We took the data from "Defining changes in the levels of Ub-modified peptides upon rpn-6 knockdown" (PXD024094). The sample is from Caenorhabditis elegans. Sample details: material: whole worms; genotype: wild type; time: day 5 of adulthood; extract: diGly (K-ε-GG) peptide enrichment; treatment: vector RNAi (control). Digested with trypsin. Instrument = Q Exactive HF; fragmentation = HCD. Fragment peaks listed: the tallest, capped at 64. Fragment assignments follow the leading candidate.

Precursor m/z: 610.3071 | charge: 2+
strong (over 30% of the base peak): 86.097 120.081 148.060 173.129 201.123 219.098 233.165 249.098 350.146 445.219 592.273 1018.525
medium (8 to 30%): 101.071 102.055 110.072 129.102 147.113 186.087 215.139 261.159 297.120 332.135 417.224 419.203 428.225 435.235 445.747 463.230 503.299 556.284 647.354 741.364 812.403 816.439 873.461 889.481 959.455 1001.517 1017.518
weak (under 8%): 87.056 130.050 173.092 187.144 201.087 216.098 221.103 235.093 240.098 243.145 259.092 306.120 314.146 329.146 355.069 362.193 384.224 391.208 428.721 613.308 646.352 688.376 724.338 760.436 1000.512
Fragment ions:
148.060,y(1)
219.098,y(2)
959.455,y(8)
261.159,b(2)
503.299,b(3)
688.376,b(5)
816.439,b(6)
873.461,b(7)
1001.517,b(8)
130.050,y(1)-18
201.087,y(2)-18
329.146,y(3)-18
428.225,b(7)-18^2+
428.721,b(7)-17^2+
233.165,a(2)
314.146,GQQ internal
556.284,K[GG]GQQ internal
86.097,L/I immonium
101.071,Q immonium
102.055,E immonium
120.081,F immonium
Putative IDs: {"FIK[GG]GQQGQAE": "confident"}
Elemental formula: C52H82N16O18
Monoisotopic mass: 1218.5993 Da
Cleavages seen: 7 of 9
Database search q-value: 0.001
Species: Caenorhabditis elegans
Residues whose order the peaks leave open: F1-I2, G4-Q5